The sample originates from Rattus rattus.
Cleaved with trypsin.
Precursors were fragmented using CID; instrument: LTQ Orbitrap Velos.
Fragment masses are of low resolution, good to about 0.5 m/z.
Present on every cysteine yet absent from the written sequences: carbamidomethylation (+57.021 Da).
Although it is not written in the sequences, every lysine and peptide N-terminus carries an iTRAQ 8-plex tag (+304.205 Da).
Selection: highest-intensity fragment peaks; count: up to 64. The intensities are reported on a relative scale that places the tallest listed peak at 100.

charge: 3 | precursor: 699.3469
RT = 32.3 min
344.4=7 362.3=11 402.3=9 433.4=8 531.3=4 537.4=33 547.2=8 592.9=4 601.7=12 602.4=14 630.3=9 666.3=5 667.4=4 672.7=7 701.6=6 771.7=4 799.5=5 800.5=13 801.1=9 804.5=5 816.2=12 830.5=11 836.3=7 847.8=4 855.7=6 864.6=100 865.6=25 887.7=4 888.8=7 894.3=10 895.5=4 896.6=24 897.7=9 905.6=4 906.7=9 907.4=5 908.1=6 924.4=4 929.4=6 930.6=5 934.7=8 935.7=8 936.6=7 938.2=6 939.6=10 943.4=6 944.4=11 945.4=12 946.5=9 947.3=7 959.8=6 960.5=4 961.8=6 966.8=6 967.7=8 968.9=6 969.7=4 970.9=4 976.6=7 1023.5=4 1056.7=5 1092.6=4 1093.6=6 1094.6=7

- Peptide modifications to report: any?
  Yes, it has oxidation on M5.

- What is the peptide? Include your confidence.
  GAGGM[+15.9949]AEESGLEREVQR
Probability correct: 99%

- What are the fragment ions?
  362.3 (b1) | 402.3 (y3) | 433.4 (b2) | 531.3 (y4) | 537.4 (y9²⁺) | 601.7 (y10²⁺) | 816.2 (y6) | 894.3 (b7) | 929.4 (y7) | 1023.5 (b8)